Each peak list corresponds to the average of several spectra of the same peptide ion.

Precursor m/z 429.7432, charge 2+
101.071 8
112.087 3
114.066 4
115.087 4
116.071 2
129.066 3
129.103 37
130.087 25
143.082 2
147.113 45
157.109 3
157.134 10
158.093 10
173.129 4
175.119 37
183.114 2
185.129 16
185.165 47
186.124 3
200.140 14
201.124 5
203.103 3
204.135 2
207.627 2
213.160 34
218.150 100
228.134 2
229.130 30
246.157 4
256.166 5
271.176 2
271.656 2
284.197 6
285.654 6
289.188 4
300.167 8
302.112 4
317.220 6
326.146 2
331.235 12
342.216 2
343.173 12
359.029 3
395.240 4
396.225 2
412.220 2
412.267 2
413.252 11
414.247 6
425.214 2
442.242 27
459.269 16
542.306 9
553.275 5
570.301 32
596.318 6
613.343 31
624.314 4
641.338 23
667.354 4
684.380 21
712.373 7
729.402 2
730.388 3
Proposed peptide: RGEVQAAK - firm, 99%
Modified residues: none
Monoisotopic mass: 857.4719 Da
Intensity explained: 58%
What each peak is:
  218.150 y_2
  147.113 y_1
  129.103 y_1-H2O
  570.301 b_5
  613.343 a_6
  442.242 b_4
  130.087 y_1-NH3
  641.338 b_6
  684.380 a_7
  200.140 y_2-H2O
  343.173 b_3
  542.306 a_5
  101.071 imm Q
  712.373 b_7
  285.654 b_5++
  414.247 a_4
  553.275 b_5-NH3
  201.124 y_2-NH3
  624.314 b_6-NH3
  115.087 internal AA-CO
  289.188 y_3
  112.087 imm R-NH3
  228.134 internal VQ
  425.214 b_4-NH3
  271.176 y_3-H2O
  143.082 internal AA
  326.146 b_3-NH3

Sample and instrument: Source species: Escherichia coli. Fragmentation was carried out by HCD.